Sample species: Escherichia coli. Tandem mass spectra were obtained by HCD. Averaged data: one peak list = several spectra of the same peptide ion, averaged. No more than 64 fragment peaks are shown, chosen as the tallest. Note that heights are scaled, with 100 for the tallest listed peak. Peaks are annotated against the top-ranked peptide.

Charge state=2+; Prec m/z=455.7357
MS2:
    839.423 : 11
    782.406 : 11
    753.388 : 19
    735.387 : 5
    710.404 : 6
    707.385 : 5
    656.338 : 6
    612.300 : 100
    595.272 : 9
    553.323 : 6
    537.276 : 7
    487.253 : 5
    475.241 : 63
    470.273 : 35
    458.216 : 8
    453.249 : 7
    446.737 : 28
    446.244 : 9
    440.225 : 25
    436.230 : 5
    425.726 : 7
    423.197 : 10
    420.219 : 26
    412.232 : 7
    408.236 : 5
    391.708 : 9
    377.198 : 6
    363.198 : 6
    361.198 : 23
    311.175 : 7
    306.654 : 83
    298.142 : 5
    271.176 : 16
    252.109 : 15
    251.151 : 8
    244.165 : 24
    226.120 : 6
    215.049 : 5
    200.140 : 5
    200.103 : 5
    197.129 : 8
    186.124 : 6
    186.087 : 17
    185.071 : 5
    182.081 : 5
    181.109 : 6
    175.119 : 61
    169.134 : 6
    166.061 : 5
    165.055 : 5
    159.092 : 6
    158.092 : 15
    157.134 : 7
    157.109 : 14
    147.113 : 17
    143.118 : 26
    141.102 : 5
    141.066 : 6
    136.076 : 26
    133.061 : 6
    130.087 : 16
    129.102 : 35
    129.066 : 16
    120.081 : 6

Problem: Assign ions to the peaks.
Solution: 612.30 is y4 | 306.65 is y4++ | 475.24 is y3 | 175.12 is y1 | 420.22 is y7++ | 361.20 is y2 | 186.09 is b3 | 129.07 is b2 | 252.11 is int(HN) | 158.09 is a3 | 157.11 is y1-H2O | 782.41 is y6 | 839.42 is y7 | 391.71 is y6++ | 595.27 is y4-NH3 | 251.15 is int(IH) | 458.22 is y3-NH3 | 159.09 is immonium W | 363.20 is y5++ | 436.23 is b5 | 408.24 is a5 | 298.14 is y4-NH3++

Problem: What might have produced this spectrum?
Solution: AGGIHNWR
How sure: 99%
Other contenders: nothing close

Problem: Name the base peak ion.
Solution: m/z 612.300 is due to y4, that is, the last 4 residues (HNWR), charge 1+.

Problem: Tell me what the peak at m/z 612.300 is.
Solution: What appears at m/z 612.300 is y4, namely the last 4 residues (HNWR), charge 1+.

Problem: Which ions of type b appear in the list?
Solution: b2, b3 and b5.